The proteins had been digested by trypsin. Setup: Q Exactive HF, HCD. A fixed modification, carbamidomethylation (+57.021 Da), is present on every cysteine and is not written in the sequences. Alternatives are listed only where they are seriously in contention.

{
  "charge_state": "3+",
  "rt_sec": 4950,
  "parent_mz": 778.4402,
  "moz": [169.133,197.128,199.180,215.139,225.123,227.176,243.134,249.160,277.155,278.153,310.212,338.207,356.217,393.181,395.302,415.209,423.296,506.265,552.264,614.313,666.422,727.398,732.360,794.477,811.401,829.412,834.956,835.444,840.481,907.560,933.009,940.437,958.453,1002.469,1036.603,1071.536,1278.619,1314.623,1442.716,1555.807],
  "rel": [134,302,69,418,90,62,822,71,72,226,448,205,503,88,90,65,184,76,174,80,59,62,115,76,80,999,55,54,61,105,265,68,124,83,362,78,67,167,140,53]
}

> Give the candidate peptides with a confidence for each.
1. ELLLPVLIKDQLEPPEIDMK (almost certain)

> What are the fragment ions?
829.412 y_7; 243.134 b_2; 356.217 b_3; 310.212 internal-LPV; 215.139 a_2; 197.128 internal-PV; 933.009 y_16(2+); 278.153 y_2; 338.207 b_3-H2O; 423.296 internal-LLPV; 552.264 internal-PPEID; 1314.623 y_11; 1442.716 y_12; 169.133 internal-PV-CO; 958.453 y_8; 732.360 y_6; 225.123 b_2-H2O; 393.181 y_3; 811.401 y_7-H2O; 1071.536 y_9; 506.265 y_4; 199.180 internal-LL-CO; 940.437 y_8-H2O; 415.209 y_7(2+); 227.176 internal-LL; 666.422 internal-PVLIKD; 1555.807 y_13

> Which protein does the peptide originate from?
Titin (Ttn, A2ASS6), residues 28249 to 28268.